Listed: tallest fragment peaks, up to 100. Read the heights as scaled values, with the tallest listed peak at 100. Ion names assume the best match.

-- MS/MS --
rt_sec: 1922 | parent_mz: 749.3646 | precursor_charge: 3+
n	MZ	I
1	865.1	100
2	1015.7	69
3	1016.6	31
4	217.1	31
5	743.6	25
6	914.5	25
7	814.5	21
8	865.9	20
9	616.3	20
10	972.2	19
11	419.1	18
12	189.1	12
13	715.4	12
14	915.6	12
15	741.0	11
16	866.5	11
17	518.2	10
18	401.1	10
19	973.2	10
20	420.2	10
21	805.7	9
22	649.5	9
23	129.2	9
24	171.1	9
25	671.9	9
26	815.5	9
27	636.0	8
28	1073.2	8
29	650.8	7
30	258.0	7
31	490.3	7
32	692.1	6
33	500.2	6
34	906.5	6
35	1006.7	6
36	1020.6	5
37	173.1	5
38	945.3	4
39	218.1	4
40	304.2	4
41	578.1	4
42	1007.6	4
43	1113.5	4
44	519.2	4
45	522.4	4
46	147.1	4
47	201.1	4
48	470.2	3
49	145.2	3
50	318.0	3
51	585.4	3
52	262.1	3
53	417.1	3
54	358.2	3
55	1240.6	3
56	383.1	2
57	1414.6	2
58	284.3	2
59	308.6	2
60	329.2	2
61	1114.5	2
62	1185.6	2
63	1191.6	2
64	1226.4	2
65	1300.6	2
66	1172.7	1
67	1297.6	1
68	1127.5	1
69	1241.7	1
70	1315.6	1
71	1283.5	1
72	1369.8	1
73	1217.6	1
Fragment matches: 129.2 y1-H2O, 147.1 y1, 189.1 a2, 217.1 b2, 262.1 y2, 304.2 b3, 308.6 y6²⁺, 358.2 y7²⁺, 401.1 b4-H2O, 419.1 b4, 420.2 y4, 490.3 a5, 500.2 b5-H2O, 518.2 b5, 522.4 y10²⁺, 616.3 y6, 650.8 y12²⁺, 715.4 y7, 743.6 p-H2O³⁺, 814.5 y15²⁺, 865.1 y16²⁺, 914.5 y17²⁺, 972.2 y18²⁺, 1006.7 y19-H2O²⁺, 1015.7 y19²⁺, 1073.2 y20²⁺, 1172.7 y11, 1185.6 b11-H2O, 1300.6 y12
What it could be:
- TDSDVTQAQQEKAEVPVSADK (99%)
Modifications: none; Elemental formula: C92H152N26O39; Monoisotopic mass: 2245.0710 Da; Matched intensity: 64%; Backbone bonds with an ion: 14 of 20; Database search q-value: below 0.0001; Protein match: Protein angel homolog 2 (Angel2, Q8K1C0); Location: 420-440; Protein's organism: Mus musculus; Order not fixed by the main ion series: Q7-Q9, K12-E14, P16-V17, S18-A19

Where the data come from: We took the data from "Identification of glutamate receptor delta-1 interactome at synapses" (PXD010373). Sample source (organism): Mus musculus. The sample: strain: Swiss; material: brain synaptic membrane fraction; time: postnatal day 15; extract: immunoprecipitation, on-bead tryptic digest. Digestion: trypsin. Fragmentation by HCD; spectra measured on Orbitrap Fusion Lumos. Expect fragment mass errors of up to 0.5 m/z.